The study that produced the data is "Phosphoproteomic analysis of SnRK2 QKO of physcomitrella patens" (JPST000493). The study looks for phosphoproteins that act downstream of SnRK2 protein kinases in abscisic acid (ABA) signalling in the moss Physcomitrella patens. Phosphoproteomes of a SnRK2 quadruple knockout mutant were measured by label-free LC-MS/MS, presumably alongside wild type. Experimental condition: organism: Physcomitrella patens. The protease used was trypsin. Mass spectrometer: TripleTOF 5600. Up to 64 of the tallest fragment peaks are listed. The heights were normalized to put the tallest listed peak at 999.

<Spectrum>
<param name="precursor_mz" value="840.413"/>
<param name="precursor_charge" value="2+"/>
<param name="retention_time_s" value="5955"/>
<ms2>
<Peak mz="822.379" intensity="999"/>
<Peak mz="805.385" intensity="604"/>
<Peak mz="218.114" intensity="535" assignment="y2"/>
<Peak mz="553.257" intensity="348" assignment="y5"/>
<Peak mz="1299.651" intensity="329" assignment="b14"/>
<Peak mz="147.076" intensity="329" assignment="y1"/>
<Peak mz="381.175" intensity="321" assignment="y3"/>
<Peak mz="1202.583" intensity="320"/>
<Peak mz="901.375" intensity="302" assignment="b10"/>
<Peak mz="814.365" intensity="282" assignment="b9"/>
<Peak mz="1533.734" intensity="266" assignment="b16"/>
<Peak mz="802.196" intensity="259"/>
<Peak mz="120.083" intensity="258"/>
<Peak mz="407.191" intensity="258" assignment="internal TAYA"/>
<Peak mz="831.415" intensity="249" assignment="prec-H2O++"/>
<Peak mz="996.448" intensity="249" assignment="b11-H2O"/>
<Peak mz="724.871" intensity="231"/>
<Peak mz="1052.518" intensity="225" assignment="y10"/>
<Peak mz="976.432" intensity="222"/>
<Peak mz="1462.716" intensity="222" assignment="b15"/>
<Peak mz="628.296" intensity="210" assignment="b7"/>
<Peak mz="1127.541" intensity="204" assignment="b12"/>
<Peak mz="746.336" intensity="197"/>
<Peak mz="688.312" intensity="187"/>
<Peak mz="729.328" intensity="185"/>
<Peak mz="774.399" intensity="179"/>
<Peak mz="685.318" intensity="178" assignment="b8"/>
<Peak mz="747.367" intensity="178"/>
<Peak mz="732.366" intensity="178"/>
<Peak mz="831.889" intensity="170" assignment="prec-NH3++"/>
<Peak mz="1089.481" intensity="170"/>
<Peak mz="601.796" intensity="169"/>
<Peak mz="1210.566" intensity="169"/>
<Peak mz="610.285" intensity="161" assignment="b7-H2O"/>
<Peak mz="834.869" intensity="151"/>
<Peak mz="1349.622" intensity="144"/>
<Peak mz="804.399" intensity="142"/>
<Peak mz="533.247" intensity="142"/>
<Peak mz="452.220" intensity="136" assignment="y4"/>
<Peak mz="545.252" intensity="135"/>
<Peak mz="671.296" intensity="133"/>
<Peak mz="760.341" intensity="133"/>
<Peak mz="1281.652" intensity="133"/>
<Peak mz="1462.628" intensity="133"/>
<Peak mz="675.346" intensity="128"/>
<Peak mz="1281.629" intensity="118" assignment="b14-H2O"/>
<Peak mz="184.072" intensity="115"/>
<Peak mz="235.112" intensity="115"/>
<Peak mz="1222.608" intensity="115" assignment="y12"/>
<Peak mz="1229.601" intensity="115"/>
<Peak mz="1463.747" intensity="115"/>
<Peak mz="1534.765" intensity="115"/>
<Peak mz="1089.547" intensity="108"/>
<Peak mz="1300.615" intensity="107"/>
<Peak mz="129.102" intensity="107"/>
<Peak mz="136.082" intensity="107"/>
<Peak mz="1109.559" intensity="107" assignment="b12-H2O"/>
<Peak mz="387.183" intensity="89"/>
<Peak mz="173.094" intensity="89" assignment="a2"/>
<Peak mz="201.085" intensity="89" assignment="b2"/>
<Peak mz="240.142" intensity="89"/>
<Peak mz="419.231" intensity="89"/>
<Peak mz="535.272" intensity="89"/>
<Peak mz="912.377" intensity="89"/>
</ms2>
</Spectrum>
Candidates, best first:
1. EAAGEGIGESIITAYAQ: 99%
Theoretical neutral mass: 1678.8050 Da
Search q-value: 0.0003
Observed mass: 1678.811 Da
Termini: one end was not made by the enzyme